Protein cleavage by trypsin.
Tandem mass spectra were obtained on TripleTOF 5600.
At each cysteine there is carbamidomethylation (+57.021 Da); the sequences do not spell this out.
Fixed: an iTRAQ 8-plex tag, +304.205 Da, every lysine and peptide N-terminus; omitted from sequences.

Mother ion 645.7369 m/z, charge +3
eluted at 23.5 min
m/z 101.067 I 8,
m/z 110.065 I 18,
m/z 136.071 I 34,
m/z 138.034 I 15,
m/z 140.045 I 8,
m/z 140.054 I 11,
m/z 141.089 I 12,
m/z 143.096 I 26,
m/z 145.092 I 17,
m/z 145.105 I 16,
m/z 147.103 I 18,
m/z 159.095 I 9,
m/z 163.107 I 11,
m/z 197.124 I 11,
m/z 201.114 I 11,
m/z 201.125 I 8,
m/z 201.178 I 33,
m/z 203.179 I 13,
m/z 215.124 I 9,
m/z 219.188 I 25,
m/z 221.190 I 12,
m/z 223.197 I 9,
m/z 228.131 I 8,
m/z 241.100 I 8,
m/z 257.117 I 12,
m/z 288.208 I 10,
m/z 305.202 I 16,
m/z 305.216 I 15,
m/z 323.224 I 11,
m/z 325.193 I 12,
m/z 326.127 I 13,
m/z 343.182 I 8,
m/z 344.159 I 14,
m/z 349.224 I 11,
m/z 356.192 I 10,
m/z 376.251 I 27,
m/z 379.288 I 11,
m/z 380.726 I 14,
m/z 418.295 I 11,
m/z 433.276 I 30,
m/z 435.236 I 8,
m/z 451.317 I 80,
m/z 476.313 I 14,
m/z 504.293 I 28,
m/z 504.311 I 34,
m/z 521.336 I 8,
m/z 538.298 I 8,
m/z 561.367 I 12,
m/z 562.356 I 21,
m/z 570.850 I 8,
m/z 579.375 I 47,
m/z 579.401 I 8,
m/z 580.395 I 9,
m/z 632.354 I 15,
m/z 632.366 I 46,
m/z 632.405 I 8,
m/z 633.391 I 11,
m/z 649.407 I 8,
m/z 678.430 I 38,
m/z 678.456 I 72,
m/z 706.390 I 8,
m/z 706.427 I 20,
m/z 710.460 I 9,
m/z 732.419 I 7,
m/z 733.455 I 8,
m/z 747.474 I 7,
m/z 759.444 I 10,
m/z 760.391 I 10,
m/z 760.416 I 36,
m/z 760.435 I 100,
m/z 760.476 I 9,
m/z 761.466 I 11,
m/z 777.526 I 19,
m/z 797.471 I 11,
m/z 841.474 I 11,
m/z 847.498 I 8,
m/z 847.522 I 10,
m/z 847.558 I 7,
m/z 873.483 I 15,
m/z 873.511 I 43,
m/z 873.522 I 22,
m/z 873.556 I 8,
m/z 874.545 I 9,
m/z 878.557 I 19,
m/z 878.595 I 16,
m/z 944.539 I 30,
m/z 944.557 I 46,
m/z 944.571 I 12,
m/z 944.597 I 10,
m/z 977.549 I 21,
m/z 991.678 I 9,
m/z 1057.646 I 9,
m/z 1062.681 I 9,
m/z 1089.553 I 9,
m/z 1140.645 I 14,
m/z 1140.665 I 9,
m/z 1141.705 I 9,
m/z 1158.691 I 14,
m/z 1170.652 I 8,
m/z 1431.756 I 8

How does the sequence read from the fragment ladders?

The precursor at m/z 645.7369 with charge 3+ has a neutral mass of 1934.189 Da.

y-ion series, C-terminus onward, starting at 19.018 (water plus a proton):
y1 451.317: +432.299 = K(+304.21)
y2 579.375: +128.058 = Q
y3 678.456: +99.081 = V
y4 777.526: +99.070 = V
y5 878.557: +101.031 = T
y7 1062.681: +184.124 = maybe A + L/I; order not shown
What remains between the final y ion and the whole peptide (MH+)? 872.52 = a gap of unknown composition

In the b series, reading runs from the N-terminus and begins at a proton (1.007):
b1 376.251: +375.244 = A with the terminal +304.21
b2 433.276: +57.025 = G
b3 504.311: +71.035 = A
b4 632.366: +128.055 = Q
b5 760.416: +128.050 = Q
b6 873.511: +113.095 = L/I
b7 944.539: +71.028 = A

Between the cleavages of b 944.539 and y 878.557, by the precursor mass: 113.11 = L/I

AGAQQLALTVVQK, calculated mass 1934.177 Da, is the peptide that was matched. These steps cannot tell L from I.

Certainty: secure
Annotation: y_1 = 451.317, y_2 = 579.375, y_3 = 678.456, y_4 = 777.526, y_5 = 878.557, y_7 = 1062.681, b_1 = 376.251, b_2 = 433.276, b_3 = 504.311, b_4 = 632.366, b_5 = 760.416, b_6 = 873.511, b_7 = 944.539, b_8 = 1057.646, b_9 = 1158.691, y_2-H2O = 561.367, y_2-NH3 = 562.356, y_4-NH3 = 760.476, b_9-H2O = 1140.665, a_3 = 476.313, tag ion = 305.216